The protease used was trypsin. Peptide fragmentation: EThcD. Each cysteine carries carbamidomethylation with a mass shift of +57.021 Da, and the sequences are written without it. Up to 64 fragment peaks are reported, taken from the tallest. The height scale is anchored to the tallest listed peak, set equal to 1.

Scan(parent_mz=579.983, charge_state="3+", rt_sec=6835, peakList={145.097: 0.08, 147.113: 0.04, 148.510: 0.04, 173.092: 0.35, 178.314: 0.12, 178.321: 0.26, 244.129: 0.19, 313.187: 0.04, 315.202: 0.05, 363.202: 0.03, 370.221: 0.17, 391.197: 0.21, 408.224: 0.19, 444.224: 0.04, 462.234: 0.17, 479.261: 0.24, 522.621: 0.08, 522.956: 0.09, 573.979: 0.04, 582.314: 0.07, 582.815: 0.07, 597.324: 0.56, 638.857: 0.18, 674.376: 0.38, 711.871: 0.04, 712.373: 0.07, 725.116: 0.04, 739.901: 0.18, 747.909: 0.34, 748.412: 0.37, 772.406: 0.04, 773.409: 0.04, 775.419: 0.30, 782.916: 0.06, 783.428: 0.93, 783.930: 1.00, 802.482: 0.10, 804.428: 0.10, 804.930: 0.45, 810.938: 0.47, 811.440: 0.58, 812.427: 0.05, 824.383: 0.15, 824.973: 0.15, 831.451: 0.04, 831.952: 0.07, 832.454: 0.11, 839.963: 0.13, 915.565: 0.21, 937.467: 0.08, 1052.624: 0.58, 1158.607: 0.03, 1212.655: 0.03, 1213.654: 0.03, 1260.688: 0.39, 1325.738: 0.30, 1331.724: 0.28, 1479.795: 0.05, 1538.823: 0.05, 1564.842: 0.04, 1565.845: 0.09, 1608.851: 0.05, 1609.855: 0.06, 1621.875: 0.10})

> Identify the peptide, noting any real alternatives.
TAAFALPILHCIDPAK (confident, 99%)

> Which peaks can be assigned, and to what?
145.10 is a2+, 147.11 is y1+, 173.09 is b2+, 244.13 is b3+, 315.20 is y3+, 363.20 is a4+, 391.20 is b4+, 408.22 is c4+, 444.22 is b5-H2O+, 462.23 is b5+, 479.26 is c5+, 522.62 is y14+++, 522.96 is y14+++ isotope, 573.98 is prec-H2O+++, 582.31 is y10++, 582.82 is y10++ isotope, 638.86 is y11++, 674.38 is y12++, 712.37 is b13++, 739.90 is z13++, 747.91 is y13++, 748.41 is y13++ isotope, 775.42 is z14++, 783.43 is y14++, 783.93 is y14++ isotope, 802.48 is c8+, 804.93 is c15++, 810.94 is z15++, 811.44 is z15++ isotope, 824.38 is z7+, 915.57 is c9+, 937.47 is z8+, 1052.62 is c10+, 1212.66 is c11+, 1213.65 is c11+ isotope, 1260.69 is z11+, 1325.74 is c12+, 1331.72 is z12+, 1479.80 is z13+H+, 1565.85 is y14+, 1608.85 is c15+, 1609.86 is c15+ isotope, 1621.88 is z15+H+